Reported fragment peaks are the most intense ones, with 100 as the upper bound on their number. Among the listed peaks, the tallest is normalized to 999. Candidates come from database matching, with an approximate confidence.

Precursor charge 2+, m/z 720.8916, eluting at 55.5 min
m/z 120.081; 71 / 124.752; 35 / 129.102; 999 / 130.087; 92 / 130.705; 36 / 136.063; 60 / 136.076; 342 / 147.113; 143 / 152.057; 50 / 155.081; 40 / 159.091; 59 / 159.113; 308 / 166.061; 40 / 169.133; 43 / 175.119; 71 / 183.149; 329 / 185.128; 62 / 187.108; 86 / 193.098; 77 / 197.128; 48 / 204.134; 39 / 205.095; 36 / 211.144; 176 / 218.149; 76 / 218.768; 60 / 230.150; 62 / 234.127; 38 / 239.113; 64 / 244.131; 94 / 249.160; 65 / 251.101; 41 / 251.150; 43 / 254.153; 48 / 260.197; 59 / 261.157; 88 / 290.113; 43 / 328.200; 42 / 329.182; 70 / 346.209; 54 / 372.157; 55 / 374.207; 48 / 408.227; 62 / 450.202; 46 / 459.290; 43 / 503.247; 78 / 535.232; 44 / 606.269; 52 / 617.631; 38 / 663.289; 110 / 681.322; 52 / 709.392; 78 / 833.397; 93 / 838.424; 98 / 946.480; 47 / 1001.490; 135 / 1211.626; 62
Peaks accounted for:
129.102: y1-H2O
136.076: Imm-Y
147.113: y1
1001.490: y8
838.424: y7
130.087: y1-NH3
709.392: y6
503.247: internal-PLYE
218.149: y2
329.182: y3-NH3
1211.626: y10
230.150: b2
346.209: y3
374.207: internal-PLY
459.290: y4
328.200: y3-H2O
Interpretation: TKPLYESYLQAK, 0.99
Modified residues: none | Formula: C67H105N15O20 | Monoisotopic mass: 1439.7660 Da | Error: +1.8 ppm | Matched intensity: 45% | Backbone bonds with an ion: 8 of 11 | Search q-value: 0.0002 | Source protein: Hemin transport protein (hmuS, B4EX62) | Taxon: Proteus mirabilis | Measured neutral mass: 1439.769 Da | Order not shown by the fragments: T1-K2, P3-L4, S7-Y8

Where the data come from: The study's record names Candida albicans and Proteus mirabilis HI4320. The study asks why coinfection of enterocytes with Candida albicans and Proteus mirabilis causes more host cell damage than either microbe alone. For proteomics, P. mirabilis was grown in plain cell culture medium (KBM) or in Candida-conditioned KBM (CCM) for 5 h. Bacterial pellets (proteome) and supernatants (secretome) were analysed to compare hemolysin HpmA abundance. Protein cleavage by trypsin. Spectra were acquired on Q Exactive HF.